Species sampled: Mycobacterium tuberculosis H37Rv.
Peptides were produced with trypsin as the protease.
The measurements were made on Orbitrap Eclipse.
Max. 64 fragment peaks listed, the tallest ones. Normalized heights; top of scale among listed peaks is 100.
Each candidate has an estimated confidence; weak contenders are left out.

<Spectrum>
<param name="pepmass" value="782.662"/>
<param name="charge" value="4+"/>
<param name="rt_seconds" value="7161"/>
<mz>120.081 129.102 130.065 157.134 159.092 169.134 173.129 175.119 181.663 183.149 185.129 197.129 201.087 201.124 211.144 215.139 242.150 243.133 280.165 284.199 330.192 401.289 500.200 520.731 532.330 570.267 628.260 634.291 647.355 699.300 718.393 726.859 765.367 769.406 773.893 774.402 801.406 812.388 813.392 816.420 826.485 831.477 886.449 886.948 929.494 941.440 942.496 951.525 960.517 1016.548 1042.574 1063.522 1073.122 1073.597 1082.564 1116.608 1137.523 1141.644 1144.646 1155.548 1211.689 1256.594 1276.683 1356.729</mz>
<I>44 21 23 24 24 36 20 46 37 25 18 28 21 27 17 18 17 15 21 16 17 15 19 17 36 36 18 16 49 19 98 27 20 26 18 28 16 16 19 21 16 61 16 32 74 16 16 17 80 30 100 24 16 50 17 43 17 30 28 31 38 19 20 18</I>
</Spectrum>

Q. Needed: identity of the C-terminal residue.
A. Arginine (R).

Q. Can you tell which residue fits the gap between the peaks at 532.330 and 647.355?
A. Difference 115.025, in line with aspartate (D) (residue mass 115.027).

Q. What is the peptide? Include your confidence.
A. KLGVDTDSLLVSQPDTGEQALEIADMLIR
Confidence: confident

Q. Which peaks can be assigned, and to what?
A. 157.134 [internal AL-CO], 173.129 [internal SL-CO], 175.119 [y1], 185.129 [internal AL], 201.124 [internal SL], 215.139 [internal LE-CO], 243.133 [internal LE], 401.289 [y3], 500.200 [internal PDTGE], 532.330 [y4], 628.260 [internal PDTGEQ], 647.355 [y5], 718.393 [y6], 816.420 [b8], 831.477 [y7], 886.449 [y16++], 886.948 [y16++ iso1], 929.494 [b9], 942.496 [y8-H2O], 960.517 [y8], 1042.574 [b10], 1073.597 [y9], 1141.644 [b11], 1144.646 [y10], 1356.729 [b13]

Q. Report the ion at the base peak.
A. m/z 1042.574 is due to b10, that is, the first 10 residues (KLGVDTDSLL), charge 1+.

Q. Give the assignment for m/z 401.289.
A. m/z 401.289 is labelled y3, which refers to the last 3 residues (LIR), charge 1+.

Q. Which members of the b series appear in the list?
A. b8, b9, b10, b11 and b13.